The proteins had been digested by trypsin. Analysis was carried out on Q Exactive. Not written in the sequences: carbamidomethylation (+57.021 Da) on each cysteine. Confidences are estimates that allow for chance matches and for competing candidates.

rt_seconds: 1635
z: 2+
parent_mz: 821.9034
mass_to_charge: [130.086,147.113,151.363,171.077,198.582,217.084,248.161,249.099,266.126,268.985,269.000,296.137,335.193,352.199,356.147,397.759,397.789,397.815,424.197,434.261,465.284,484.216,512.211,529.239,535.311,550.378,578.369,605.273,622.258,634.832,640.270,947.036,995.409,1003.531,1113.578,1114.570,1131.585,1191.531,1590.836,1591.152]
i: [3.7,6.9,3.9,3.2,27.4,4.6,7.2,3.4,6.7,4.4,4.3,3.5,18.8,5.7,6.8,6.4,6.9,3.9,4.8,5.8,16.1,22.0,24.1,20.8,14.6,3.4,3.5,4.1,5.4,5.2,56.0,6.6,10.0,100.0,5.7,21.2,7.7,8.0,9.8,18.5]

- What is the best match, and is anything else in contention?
  TDSAHQPEEITVSTK
ID confidence: near certain, 99%

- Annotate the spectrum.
  130.086 (y1-NH3); 147.113 (y1); 217.084 (b2); 248.161 (y2); 266.126 (int HQ); 296.137 (int SAH); 335.193 (y3); 356.147 (int PEE); 424.197 (int SAHQ); 434.261 (y4); 484.216 (a5); 512.211 (b5); 535.311 (y5); 605.273 (b11++); 622.258 (b6-H2O); 634.832 (y11++); 640.270 (b6); 995.409 (b9); 1003.531 (y9); 1113.578 (y10-H2O); 1114.570 (y10-NH3); 1131.585 (y10); 1191.531 (b11-H2O)

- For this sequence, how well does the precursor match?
  The mass error is +4.7 ppm, as the calculated m/z is 821.8996.

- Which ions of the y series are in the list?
  y1, y2, y3, y4, y5, y9, y10 and y11.

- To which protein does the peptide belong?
  HutD family protein (FUT82_07375, A0A0B7GVX5, Treponema phagedenis), residues 176 to 190.